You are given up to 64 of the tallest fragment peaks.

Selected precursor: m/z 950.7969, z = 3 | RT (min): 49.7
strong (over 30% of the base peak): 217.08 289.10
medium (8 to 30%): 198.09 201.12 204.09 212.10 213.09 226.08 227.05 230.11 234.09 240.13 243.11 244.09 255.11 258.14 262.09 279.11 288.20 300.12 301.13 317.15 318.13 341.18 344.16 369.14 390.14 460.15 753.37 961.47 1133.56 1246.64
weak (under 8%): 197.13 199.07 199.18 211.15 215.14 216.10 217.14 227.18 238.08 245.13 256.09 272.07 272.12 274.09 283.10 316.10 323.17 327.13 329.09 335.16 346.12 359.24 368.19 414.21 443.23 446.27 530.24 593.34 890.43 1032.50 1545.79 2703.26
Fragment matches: 288.20 (y2 +IR); 359.24 (y3 +A); 446.27 (y4 +S); 593.34 (y5 +F); 753.37 (y6 +C(cam)); 890.43 (y7 +H); 961.47 (y8 +A); 1032.50 (y9 +A); 1133.56 (y10 +T); 1246.64 (y11 +L); 1545.79 (y13 +WI); 217.08 (b2 +SE); 318.13 (b3 +T); 199.07 (b2-H2O); 300.12 (b3-H2O); 460.15 (b4-H2O); 240.13 (GSI-H2O internal); 258.14 (GSI internal); 344.16 (TQN internal); 346.12 (C(cam)QG internal); 390.14 (TC(cam)Q internal); 414.21 (NWI internal); 443.23 (VTQN internal); 530.24 (TQNW internal)
Peptide call: SETC(cam)QGSIVTQNWILTAAHC(cam)FSAIR
Match probability: 99%
Mods: carbamidomethylation on C4 and carbamidomethylation on C20; Molecular formula: C122H192N36O39S2; Error: +3.5 ppm; Cleavages seen: 13 of 24; Order not shown by the fragments: S1-E2, C4-N12, W13-I14, I24-R25

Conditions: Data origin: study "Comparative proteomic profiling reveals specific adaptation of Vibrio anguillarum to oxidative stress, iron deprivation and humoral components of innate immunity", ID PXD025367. Sample details: organism: Vibrio anguillarum. Protease: trypsin. The instrument was Q Exactive, and the fragmentation method was HCD.